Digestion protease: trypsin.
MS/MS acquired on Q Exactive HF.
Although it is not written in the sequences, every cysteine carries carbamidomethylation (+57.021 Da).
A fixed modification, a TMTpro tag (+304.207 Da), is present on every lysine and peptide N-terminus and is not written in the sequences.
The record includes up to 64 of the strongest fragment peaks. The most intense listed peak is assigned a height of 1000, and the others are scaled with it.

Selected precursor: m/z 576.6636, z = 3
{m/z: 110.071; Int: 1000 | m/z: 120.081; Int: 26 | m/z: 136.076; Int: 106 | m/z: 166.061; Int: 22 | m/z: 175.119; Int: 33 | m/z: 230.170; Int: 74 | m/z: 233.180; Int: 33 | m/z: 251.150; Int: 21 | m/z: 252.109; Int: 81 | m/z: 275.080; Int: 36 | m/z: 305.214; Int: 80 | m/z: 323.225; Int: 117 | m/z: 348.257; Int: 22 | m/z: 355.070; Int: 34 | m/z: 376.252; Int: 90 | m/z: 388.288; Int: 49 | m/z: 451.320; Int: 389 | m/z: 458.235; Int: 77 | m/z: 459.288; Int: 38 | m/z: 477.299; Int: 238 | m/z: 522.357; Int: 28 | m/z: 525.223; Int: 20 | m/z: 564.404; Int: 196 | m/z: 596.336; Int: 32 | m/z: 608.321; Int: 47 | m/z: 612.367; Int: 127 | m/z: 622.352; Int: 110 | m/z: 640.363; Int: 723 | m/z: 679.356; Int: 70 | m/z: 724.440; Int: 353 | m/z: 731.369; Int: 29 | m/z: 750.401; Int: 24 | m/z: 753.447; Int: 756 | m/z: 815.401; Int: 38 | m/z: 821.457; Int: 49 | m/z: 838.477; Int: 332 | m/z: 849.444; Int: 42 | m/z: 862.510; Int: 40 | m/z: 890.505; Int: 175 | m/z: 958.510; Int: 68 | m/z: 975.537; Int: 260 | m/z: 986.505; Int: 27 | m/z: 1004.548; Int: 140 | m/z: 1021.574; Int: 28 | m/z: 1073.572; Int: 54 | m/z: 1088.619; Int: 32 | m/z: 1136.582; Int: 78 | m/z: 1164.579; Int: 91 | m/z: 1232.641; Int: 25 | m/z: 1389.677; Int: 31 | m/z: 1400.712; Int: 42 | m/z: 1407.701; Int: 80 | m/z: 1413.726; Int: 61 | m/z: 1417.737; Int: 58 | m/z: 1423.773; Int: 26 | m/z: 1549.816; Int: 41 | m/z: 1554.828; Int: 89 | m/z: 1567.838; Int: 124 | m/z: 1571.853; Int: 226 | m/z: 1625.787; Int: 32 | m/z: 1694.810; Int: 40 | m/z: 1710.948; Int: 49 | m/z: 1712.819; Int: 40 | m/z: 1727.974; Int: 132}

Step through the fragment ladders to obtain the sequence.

At charge 3+, a precursor m/z of 576.6636 gives a neutral mass of 1726.969 Da.

y series from the C-terminal end, starting value H2O + H+ (19.018):
y1 451.320: +432.302 = K(+304.21)
y2 564.404: +113.084 = L/I
y3 724.440: +160.036 = C(+57.02)
y4 838.477: +114.037 = N
y5 975.537: +137.060 = H
y6 1088.619: +113.082 = L/I
Remaining mass between the last y ion and MH+: 639.36 = a gap, not read here

In the b series, reading runs from the N-terminus and begins at a proton (1.007):
b1 376.252: +375.245 = A with the terminal +304.21
b2 477.299: +101.047 = T
b3 640.363: +163.064 = Y
b4 753.447: +113.084 = L/I
b5 890.505: +137.058 = H
b6 1004.548: +114.043 = N
b7 1164.579: +160.031 = C(+57.02)
From the final b ion to the full peptide (MH+, water subtracted): 545.39 = a gap consistent with K(+304.21) + L/I

This spectrum was matched to ATYIHNCLK, which has a computed mass of 1726.969 Da. The steps do not tell L from I, so the letters chosen there are not shown by the ladders.

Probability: 0.99
Interpreted peaks:
imm H 110.071
imm Y 136.076
internal IH 251.150
internal HN 252.109
internal NC 275.080
whole tag 305.214
a1 348.257
b1 376.252
y1 451.320
b2-H2O 459.288
b2 477.299
internal IHNC 525.223
y2 564.404
a3 612.367
b3-H2O 622.352
b3 640.363
y3 724.440
b4 753.447
y4-NH3 821.457
y4 838.477
a5 862.510
b5 890.505
y5-NH3 958.510
y5 975.537
b6 1004.548
y6 1088.619
a7 1136.582
b7 1164.579
precursor 1727.974